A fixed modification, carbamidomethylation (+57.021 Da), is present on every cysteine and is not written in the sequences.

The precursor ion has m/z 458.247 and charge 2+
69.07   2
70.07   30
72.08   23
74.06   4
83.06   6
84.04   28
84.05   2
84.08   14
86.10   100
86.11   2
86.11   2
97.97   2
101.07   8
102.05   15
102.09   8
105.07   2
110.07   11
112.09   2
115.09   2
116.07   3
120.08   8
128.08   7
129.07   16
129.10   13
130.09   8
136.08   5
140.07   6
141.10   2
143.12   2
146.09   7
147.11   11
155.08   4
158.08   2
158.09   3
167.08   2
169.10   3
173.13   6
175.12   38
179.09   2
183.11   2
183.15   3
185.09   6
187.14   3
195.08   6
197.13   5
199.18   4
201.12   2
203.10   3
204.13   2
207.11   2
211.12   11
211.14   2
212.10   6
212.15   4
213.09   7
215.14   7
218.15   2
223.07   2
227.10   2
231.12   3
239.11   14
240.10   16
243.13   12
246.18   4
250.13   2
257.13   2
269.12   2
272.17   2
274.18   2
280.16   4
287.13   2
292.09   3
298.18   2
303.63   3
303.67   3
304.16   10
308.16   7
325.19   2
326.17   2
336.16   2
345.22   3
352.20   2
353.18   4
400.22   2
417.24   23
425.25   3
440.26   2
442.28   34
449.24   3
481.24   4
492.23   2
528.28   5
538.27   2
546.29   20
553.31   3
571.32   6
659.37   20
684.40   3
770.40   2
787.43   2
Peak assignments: 86.10: imm(L/I) | 175.12: y1 | 84.04: imm(E-H2O) | 417.24: y3 | 546.29: y4 | 659.37: y5 | 240.10: b2-NH3 | 102.05: imm(E) | 239.11: b2-H2O | 304.16: y2 | 101.07: a1 | 528.28: y4-H2O | 353.18: b3-NH3 | 481.24: b4-H2O | 158.09: y1-NH3 | 449.24: precursor-H2O²⁺ | 112.09: imm(R-NH3) | 257.13: b2 | 287.13: y2-NH3 | 400.22: y3-NH3 | 352.20: b3-H2O | 787.43: y6 | 770.40: y6-NH3
Candidate: QQLELER
Assignment confidence: fair, 65%
Lower-ranked matches: QQIEIER, speculative, 30%
The sequence fits with Ile and with Leu.
Neutral mass: 914.479 Da

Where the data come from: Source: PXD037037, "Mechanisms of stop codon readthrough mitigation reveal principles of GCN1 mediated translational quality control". Species in the dataset: Caenorhabditis elegans and Homo sapiens. Proteolysis: trypsin. Instrument = Q Exactive HF; fragmentation = HCD.